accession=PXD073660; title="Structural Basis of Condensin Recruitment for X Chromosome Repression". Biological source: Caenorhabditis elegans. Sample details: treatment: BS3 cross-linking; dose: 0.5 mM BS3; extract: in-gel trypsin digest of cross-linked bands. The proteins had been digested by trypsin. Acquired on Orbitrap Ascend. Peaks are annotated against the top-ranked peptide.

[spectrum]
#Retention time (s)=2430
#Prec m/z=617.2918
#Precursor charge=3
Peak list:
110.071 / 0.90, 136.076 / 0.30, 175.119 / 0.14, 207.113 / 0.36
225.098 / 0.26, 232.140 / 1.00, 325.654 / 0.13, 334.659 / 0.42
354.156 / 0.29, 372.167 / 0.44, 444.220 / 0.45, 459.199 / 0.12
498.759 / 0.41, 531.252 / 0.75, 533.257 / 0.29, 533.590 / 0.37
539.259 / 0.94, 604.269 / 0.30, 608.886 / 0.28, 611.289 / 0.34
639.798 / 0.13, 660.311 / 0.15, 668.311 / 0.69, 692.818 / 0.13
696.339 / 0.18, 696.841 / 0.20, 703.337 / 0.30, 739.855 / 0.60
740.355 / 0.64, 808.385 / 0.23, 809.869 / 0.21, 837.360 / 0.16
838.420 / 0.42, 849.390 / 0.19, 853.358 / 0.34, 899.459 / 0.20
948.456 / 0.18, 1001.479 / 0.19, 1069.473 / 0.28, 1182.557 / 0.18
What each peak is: [(110.071, "immonium H"), (136.076, "immonium Y"), (175.119, "y1"), (207.113, "a2"), (225.098, "int(HS)"), (232.140, "y2"), (325.654, "y6-H2O(2+)"), (334.659, "y6(2+)"), (354.156, "b3-H2O"), (372.167, "b3"), (444.220, "y4"), (459.199, "b4"), (531.252, "y5"), (539.259, "y14(3+)"), (611.289, "parent-H2O(3+)"), (639.798, "y11(2+)"), (660.311, "b11(2+)"), (668.311, "y6"), (696.339, "y12(2+)"), (696.841, "y12(2+)+i"), (739.855, "y13(2+)"), (740.355, "y13(2+)+i"), (808.385, "y14(2+)"), (809.869, "b14(2+)"), (838.420, "y8"), (849.390, "b7"), (1001.479, "y9"), (1069.473, "b9"), (1182.557, "b10")]
Candidate sequences: {"SFHSLNYYGIHSPDGR": 0.99}
Calculated monoisotopic mass: 1848.8543 Da; Precursor mass error: -0.4 ppm; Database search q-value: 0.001; Termini: one end was not made by the enzyme; Residues the ladder does not order: S1-F2, N6-Y7, P13-D14